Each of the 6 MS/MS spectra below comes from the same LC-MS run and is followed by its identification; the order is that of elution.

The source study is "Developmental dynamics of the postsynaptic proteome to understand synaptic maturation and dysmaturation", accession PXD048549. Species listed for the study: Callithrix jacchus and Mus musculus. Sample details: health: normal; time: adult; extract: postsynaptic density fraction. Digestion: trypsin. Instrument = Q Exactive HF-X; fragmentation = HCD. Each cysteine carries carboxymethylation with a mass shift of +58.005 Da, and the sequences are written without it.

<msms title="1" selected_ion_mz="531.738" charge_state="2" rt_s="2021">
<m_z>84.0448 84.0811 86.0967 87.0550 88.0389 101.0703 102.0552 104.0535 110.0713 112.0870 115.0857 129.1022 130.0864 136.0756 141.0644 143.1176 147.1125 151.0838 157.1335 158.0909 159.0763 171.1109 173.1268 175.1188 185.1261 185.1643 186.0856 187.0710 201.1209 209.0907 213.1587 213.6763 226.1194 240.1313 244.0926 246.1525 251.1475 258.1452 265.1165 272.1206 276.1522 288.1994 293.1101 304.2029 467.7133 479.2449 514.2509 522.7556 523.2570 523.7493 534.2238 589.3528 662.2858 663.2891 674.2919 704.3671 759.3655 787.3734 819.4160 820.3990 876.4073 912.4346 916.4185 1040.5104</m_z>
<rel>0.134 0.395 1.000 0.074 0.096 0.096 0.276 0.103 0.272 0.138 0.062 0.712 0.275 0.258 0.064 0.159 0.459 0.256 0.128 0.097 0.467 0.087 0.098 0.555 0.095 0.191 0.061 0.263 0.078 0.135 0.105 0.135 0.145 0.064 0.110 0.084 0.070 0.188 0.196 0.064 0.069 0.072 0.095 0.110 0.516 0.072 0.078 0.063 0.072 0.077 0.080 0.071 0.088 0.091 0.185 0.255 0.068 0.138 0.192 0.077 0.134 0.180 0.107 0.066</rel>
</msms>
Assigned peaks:
86.0967 → immonium L/I
175.1188 → y1
159.0763 → a2
102.0552 → immonium E
187.0710 → b2
112.0870 → immonium R-17
84.0448 → immonium E-18
876.4073 → y8
244.0926 → b3
158.0909 → y1-17
88.0389 → a1
246.1525 → y2
Plausible peptides:
  DAGDSEELAR (99%)
Mods: none; Cleavages seen: 4 of 9; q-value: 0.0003; Order taken from the database: D1-A2, D4-L8

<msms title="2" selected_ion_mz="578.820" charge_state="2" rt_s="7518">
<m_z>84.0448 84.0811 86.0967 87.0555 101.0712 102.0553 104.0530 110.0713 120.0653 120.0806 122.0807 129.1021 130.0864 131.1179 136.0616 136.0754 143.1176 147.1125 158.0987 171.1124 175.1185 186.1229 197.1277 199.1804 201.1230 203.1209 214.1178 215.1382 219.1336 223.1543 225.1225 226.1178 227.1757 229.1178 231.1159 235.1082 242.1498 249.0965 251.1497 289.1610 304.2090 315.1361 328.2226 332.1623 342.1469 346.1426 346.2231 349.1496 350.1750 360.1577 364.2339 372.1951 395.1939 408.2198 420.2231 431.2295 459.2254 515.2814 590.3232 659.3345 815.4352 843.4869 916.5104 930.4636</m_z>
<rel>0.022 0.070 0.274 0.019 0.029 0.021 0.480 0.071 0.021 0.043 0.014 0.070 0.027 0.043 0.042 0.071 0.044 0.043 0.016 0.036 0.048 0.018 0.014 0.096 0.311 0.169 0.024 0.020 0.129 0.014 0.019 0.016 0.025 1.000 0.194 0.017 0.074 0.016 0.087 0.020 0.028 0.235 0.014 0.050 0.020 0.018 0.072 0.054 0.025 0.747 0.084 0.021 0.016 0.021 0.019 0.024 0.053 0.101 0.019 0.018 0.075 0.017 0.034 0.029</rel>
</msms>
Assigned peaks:
86.0967 → immonium L/I
199.1804 → a2
815.4352 → y7
175.1185 → y1
930.4636 → y8
101.0712 → immonium Q
227.1757 → b2
84.0448 → immonium Q-17
408.2198 → y7^2
590.3232 → y5
Plausible peptides:
  LIDPQTQVSR (90%)
Mods: none; Cleavages seen: 4 of 9; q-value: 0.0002; Order taken from the database: P4-Q5, T6-S9

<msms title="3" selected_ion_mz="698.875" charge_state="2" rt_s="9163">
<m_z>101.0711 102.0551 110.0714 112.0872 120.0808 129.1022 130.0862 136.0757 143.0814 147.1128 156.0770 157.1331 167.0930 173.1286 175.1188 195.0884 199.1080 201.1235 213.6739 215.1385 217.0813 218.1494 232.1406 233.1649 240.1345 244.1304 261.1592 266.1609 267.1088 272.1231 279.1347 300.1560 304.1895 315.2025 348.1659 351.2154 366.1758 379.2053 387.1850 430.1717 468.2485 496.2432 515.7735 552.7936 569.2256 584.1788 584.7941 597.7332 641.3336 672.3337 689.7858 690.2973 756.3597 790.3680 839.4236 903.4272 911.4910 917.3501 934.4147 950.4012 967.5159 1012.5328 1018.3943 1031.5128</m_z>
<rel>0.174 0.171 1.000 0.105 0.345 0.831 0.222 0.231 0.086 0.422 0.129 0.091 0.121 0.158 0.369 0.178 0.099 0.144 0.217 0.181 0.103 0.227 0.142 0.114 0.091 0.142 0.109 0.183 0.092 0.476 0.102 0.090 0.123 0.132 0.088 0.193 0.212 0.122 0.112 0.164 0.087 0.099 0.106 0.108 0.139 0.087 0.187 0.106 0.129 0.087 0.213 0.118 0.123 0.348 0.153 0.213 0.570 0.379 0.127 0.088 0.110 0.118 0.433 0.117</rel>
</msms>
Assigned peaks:
129.1022 → y1-18
911.4910 → y9
272.1231 → b3
147.1128 → y1
218.1494 → y2
130.0862 → y1-17
201.1235 → y2-17
244.1304 → a3
315.2025 → y3
1012.5328 → y10
468.2485 → b5-18
Plausible peptides:
  DGVLTPANNVTPAK (90%)
Mods: none; Cleavages seen: 6 of 13; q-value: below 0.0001; Order taken from the database: D1-V3, P6-T11

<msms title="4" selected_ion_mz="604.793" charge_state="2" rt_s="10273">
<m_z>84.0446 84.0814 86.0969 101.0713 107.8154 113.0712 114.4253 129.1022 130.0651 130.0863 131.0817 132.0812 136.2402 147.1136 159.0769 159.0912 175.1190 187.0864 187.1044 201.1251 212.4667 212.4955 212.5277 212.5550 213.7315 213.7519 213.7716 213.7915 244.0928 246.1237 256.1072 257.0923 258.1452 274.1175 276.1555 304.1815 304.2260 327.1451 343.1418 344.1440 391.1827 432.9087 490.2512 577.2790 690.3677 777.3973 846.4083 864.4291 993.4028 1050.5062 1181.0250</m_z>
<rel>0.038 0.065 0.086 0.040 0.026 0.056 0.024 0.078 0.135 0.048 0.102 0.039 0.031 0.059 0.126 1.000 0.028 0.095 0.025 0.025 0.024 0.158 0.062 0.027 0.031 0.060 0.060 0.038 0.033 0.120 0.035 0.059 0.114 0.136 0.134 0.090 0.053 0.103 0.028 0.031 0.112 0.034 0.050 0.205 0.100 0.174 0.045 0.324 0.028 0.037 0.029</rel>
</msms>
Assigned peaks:
159.0912 → immonium W
864.4291 → y8
577.2790 → y5
777.3973 → y7
274.1175 → internal-SW
276.1555 → y2
159.0769 → b2
246.1237 → internal-SW-28
258.1452 → y2-18
391.1827 → y3
327.1451 → b3-18
131.0817 → a2
690.3677 → y6
86.0969 → immonium L/I
129.1022 → y1-18
84.0814 → immonium K-17
147.1136 → y1
490.2512 → y4
130.0863 → y1-17
846.4083 → y8-18
84.0446 → immonium E-18
1050.5062 → y9
256.1072 → internal-SW-18
344.1440 → internal-VDE
201.1251 → internal-SL
Plausible peptides:
  ASWSSLSVDEK (99%)
Mods: none; Cleavages seen: 9 of 10; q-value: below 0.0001; Order taken from the database: A1-S2

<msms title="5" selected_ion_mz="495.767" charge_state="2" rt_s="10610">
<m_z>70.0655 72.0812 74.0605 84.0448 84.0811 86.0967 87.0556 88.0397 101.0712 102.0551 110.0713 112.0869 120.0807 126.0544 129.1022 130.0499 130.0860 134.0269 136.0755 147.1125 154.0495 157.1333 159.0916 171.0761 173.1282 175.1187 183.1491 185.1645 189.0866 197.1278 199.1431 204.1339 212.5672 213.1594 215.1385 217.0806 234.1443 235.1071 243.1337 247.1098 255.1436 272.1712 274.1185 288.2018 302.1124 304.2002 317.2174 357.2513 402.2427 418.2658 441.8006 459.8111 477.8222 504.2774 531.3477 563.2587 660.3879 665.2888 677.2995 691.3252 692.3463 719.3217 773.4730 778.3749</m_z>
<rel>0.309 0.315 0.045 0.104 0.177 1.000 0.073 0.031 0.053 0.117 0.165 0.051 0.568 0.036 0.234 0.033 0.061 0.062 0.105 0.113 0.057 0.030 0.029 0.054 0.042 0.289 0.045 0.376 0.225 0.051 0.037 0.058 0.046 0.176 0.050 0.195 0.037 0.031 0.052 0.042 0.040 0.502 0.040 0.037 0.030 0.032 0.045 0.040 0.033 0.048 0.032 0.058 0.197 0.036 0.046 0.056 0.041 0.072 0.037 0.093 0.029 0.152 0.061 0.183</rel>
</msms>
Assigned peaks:
86.0967 → immonium L/I
185.1645 → a2
72.0812 → immonium V
175.1187 → y1
778.3749 → y6
213.1594 → b2
665.2888 → y5
112.0869 → immonium R-17
74.0605 → immonium T
504.2774 → y4
88.0397 → immonium D
Plausible peptides:
  IVLCTLDR (98%)
Mods: only the fixed ones; Cleavages seen: 4 of 7; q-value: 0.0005; Order taken from the database: I1-V2, T5-D7
Another precursor seems to contribute: SELELTLGK (2+, m/z 495.28): y1 147.1125, y2 204.1339, b2 217.0806, y3 317.2174, y4 418.2658, y5 531.3477, y6 660.3879, y7 773.4730

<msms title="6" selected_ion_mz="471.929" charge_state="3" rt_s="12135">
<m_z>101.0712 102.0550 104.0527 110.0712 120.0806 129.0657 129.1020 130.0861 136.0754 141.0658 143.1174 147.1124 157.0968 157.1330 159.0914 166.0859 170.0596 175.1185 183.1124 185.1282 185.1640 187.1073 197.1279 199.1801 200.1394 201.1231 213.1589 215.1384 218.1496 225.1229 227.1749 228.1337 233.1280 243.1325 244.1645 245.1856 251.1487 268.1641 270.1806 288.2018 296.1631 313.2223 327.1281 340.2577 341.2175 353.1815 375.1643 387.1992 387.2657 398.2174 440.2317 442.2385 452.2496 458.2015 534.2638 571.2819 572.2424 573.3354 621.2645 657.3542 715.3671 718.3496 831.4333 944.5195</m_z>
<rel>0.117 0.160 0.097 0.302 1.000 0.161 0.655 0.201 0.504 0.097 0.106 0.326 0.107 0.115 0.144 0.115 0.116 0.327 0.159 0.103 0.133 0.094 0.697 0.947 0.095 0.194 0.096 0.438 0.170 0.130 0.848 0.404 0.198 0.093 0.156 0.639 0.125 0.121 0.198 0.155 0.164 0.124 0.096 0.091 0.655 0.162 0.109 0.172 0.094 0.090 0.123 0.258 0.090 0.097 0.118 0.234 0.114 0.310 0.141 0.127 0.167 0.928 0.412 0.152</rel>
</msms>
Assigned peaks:
120.0806 → immonium F
718.3496 → y6
129.1020 → y1-18
341.2175 → internal-LAGV
215.1384 → a2
831.4333 → y7
228.1337 → internal-AGV
147.1124 → y1
110.0712 → immonium H
442.2385 → y4
571.2819 → y5
130.0861 → y1-17
270.1806 → internal-GVL
201.1231 → y2-17
218.1496 → y2
296.1631 → b3-18
353.1815 → b4-18
102.0550 → a1
944.5195 → y8
225.1229 → b2-18
200.1394 → y2-18
243.1325 → b2
452.2496 → b5-18
Plausible peptides:
  ELAGVLIFESHAK (99%)
Mods: none; Cleavages seen: 8 of 12; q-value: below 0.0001; Order taken from the database: E1-L2, A3-V5, S10-H11